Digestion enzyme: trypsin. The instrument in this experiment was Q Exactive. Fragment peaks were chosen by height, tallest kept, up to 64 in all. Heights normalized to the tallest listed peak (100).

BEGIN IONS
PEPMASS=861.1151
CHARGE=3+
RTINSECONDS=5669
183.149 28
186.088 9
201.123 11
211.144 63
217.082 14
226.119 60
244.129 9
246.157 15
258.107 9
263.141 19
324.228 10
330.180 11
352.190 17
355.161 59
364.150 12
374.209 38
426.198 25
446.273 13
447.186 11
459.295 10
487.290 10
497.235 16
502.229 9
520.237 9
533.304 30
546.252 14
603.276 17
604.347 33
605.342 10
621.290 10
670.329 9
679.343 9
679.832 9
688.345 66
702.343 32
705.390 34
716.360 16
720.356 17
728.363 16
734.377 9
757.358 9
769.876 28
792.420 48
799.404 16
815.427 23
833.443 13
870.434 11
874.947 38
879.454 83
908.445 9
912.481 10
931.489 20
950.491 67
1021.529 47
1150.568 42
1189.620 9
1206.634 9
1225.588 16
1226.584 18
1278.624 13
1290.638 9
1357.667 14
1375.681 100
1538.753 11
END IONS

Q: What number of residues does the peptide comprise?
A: Number of residues: 25.

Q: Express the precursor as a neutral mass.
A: (m/z − 1.00728) × 3 = 2580.323 Da.

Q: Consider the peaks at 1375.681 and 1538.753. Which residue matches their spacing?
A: The separation is 163.072, consistent with tyrosine (Y) at residue mass 163.063.

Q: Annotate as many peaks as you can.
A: 246.157 [y2] | 446.273 [y4] | 533.304 [y5] | 604.347 [y6] | 705.390 [y7] | 792.420 [y8] | 879.454 [y9] | 950.491 [y10] | 1021.529 [y11] | 1150.568 [y12] | 1278.624 [y13] | 1375.681 [y14] | 688.345 [y14^2] | 1538.753 [y15] | 769.876 [y15^2] | 874.947 [y17^2] | 931.489 [y18^2] | 244.129 [b3] | 520.237 [b5] | 621.290 [b6] | 720.356 [b7] | 833.443 [b8] | 1206.634 [b11] | 1357.667 [y14-H2O] | 679.343 [y14-H2O^2] | 679.832 [y14-NH3^2] | 226.119 [b3-H2O] | 355.161 [b4-H2O] | 502.229 [b5-H2O] | 603.276 [b6-H2O] | 702.343 [b7-H2O] | 815.427 [b8-H2O] | 912.481 [b9-H2O] | 183.149 [internal-LP-CO] | 201.123 [internal-TV] | 211.144 [internal-LP] | 217.082 [internal-SE] | 258.107 [internal-QE] | 324.228 [internal-LPL] | 364.150 [internal-SEF] | 374.209 [internal-PLY] | 426.198 [internal-PQEA] | 487.290 [internal-LPLY] | 497.235 [internal-PQEAA] | 728.363 [internal-PLYPQE]

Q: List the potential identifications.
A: GVSEFTVLPLYPQEAASSTASSLAR
Confidence: 0.90

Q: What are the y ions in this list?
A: y2, y4, y5, y6, y7, y8, y9, y10, y11, y12, y13, y14, y15, y17 and y18.

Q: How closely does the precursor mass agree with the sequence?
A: Compared with the calculated m/z (861.1097), the error amounts to +6.3 ppm.